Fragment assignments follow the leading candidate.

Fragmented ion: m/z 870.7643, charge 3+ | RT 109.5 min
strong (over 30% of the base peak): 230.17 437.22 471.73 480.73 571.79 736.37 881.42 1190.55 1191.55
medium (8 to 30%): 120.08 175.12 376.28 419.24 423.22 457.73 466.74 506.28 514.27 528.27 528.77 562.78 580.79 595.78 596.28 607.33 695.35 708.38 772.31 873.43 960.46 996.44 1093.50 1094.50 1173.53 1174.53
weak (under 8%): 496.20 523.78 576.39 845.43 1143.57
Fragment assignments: 175.12 -> y1 +R, 419.24 -> y3 +LM, 695.35 -> y5 +FE, 881.42 -> y7 +GE, 996.44 -> y8 +D, 1093.50 -> y9 +P, 1190.55 -> y10 +P, 595.78 -> y10 2+, 506.28 -> b2 +(+229.16)-FE, 607.33 -> b3 +T, 736.37 -> b4 +E, 873.43 -> b5 +H, 437.22 -> b5 2+, 960.46 -> b6 +S, 480.73 -> b6 2+, 580.79 -> b8 2+ +IS, 1173.53 -> y10-NH3, 471.73 -> b6-H2O 2+, 528.27 -> b7-H2O 2+, 571.79 -> b8-H2O 2+, 708.38 -> a4, 845.43 -> a5, 423.22 -> internal-IPPD, 496.20 -> internal-PPDGE, 120.08 -> immonium F, 230.17 -> cleaved tag, 528.77 -> b7-H2O 2+ 13C, 596.28 -> y10 2+ 13C, 1094.50 -> y9 13C, 1174.53 -> y10-NH3 13C, 1191.55 -> y10 13C
Best candidate: (+229.16)-FETEHSISFIPPDGEFELMR (prob. 99%)
PTMs: a TMT 6/10/11-plex tag on the N-terminus
Precursor error: +1.4 ppm
Intensity explained: 90%
Backbone bonds with an ion: 13 of 19
Species: Drosophila melanogaster
Order not fixed by the main ion series: F1-E2, I7-S8, F9-I10, G14-E15, F16-E17, L18-M19

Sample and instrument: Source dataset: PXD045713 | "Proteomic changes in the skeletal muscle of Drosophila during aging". Biological source: Drosophila melanogaster. Sample conditions: run type: fraction series; strain: w1118; material: thorax (skeletal muscle), male; mixed conditions: age 1 week and 8 weeks; fraction: 15. Peptides were generated by digestion with trypsin. The peptide ions were fragmented by HCD; the mass spectrometer was Orbitrap Fusion.